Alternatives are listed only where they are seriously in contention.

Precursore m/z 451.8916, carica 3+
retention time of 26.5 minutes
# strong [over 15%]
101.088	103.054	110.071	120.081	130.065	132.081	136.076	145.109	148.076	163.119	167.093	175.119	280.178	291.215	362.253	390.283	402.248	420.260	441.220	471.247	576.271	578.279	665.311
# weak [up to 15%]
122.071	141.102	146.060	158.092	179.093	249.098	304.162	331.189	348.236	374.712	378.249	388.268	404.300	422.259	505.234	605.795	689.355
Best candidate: [+144.1021]-WC[+71.0371]ALSHHER
ID confidence: good, 90%
PTMs: an iTRAQ 4-plex tag on the N-terminus and propionamide on C2
Chemical formula: C56[13C]3H88N19[15N]O15S
Monoisotopic mass: 1352.6530 Da
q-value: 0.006
Protein match: Serotransferrin (TF, P02787)
Position in protein: 363-371
Measured neutral mass: 1352.653 Da
Order not shown by the fragments: none
Fragment annotation: 110.071 [imm H]; 145.109 [intact tag]; 158.092 [y1-NH3]; 175.119 [y1]; 304.162 [y2]; 331.189 [b1]; 441.220 [y3]; 505.234 [b2]; 576.271 [b3]; 578.279 [y4]; 665.311 [y5]; 689.355 [b4]

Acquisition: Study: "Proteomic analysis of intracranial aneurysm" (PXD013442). The sample was obtained from Homo sapiens. The protein sample was treated with trypsin for digestion. Acquisition: HCD on LTQ Orbitrap.